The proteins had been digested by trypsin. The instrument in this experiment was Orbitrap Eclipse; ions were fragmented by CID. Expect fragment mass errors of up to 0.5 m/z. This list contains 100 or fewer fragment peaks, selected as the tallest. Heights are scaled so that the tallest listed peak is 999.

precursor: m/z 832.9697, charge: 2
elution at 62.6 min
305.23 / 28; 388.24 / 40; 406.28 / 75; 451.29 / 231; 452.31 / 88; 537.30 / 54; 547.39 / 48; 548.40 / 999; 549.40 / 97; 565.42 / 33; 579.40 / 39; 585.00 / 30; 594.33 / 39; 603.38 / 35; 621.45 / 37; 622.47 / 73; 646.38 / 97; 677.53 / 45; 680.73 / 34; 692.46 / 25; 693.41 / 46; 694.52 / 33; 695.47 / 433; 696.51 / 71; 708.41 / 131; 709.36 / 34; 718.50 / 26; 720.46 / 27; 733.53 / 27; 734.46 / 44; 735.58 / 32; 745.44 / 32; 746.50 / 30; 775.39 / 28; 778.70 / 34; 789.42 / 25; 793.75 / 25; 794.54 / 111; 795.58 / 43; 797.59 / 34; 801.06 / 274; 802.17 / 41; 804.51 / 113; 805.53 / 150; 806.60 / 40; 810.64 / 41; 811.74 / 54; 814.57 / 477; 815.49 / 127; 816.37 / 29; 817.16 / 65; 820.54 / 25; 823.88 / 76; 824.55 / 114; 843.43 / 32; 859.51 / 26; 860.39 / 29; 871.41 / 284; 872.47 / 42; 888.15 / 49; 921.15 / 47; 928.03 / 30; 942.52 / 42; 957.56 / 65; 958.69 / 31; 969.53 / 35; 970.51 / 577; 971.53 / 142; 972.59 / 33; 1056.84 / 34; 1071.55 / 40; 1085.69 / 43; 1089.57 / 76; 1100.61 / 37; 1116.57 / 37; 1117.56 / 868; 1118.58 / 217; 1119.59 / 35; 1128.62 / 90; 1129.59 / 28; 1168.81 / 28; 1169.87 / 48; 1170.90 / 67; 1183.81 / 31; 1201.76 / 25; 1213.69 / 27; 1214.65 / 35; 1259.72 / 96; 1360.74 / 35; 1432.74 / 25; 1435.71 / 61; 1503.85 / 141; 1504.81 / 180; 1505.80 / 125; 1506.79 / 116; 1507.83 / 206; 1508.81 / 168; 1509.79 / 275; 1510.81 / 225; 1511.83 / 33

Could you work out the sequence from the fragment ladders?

With a charge of 2+, the precursor at m/z 832.9697 amounts to 1663.925 Da as a neutral molecule.

The y ladder begins at 19.018 (water plus a proton) and is read from the C-terminus:
y1 451.29: +432.27 = K(+304.21)
y2 548.40: +97.11 = P
y3 695.47: +147.07 = F
y4 794.54: +99.07 = V
y5 957.56: +163.02 = Y
y6 1071.55: +113.99 = N
y7 1128.62: +57.07 = G
y8 1259.72: +131.10 = M
From the final y ion to the full peptide (MH+): 405.21 = T with the terminal +304.21

Here is the b series, read from the N-terminus and starting from a proton (1.007):
b1 406.28: +405.27 = T with the terminal +304.21
b2 537.30: +131.02 = M
b3 594.33: +57.03 = G
b4 708.41: +114.08 = N
b5 871.41: +163.00 = Y
b6 970.51: +99.10 = V
b7 1117.56: +147.05 = F
b8 1214.65: +97.09 = P
MH+ minus water minus the last b ion: 432.27 = K(+304.21)

Peptide matched to the spectrum: [+304.2071]-TMGNYVFPK[+304.2071], computed mass 1663.925 Da.

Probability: 0.99
Marked peaks: 406.28 = b1; 451.29 = y1; 452.31 = y1 iso1; 537.30 = b2; 548.40 = y2; 549.40 = y2 iso1; 594.33 = b3; 677.53 = y3-H2O; 695.47 = y3; 696.51 = y3 iso1; 708.41 = b4; 709.36 = b4 iso1; 794.54 = y4; 795.58 = y4 iso1; 843.43 = a5; 871.41 = b5; 872.47 = b5 iso1; 942.52 = a6; 957.56 = y5; 958.69 = y5 iso1; 970.51 = b6; 971.53 = b6 iso1; 1071.55 = y6; 1089.57 = a7; 1100.61 = b7-NH3; 1117.56 = b7; 1118.58 = b7 iso1; 1128.62 = y7; 1129.59 = y7 iso1; 1214.65 = b8; 1259.72 = y8